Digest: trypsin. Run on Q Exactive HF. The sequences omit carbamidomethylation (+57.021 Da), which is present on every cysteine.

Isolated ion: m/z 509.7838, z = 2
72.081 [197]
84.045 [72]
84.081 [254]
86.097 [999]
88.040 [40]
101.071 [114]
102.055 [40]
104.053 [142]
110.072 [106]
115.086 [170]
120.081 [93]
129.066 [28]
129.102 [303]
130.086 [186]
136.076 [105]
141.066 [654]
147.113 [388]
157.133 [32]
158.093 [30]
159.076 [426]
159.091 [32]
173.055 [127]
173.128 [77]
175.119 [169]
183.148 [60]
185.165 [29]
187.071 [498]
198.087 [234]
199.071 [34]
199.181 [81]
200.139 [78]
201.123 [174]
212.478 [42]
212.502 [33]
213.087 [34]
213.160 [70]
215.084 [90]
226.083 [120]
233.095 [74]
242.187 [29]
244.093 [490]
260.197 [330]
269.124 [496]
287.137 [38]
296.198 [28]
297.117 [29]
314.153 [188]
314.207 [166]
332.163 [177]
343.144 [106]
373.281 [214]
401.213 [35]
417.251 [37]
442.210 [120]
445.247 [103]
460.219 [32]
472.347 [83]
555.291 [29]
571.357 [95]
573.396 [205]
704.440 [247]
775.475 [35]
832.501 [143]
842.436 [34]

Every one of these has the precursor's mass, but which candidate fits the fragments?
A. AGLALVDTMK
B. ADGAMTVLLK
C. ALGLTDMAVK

It's B: ADGAMTVLLK. Per candidate, the matched b and y ions number 2 for A, 10 for B and 1 for C.

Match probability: 0.99
Labelled peaks: 72.08 is imm. V, 84.08 is imm. K-NH3, 86.10 is imm. L/I, 88.04 is imm. D, 101.07 is internal GA-CO, 104.05 is imm. M, 129.07 is internal GA, 129.10 is y(1)-H2O, 130.09 is y(1)-NH3, 147.11 is y(1), 159.08 is a(2), 173.06 is internal DG, 173.13 is internal TV-CO, 185.17 is internal VL-CO, 187.07 is b(2), 201.12 is internal TV, 213.16 is internal VL, 215.08 is internal MT-H2O, 226.08 is b(3)-H2O, 233.10 is internal MT, 242.19 is y(2)-H2O, 244.09 is b(3), 260.20 is y(2), 296.20 is internal TVL-H2O, 297.12 is b(4)-H2O, 314.15 is internal MTV-H2O, 314.21 is internal TVL, 332.16 is internal MTV, 373.28 is y(3), 445.25 is internal MTVL, 472.35 is y(4), 573.40 is y(5), 704.44 is y(6), 775.48 is y(7), 832.50 is y(8)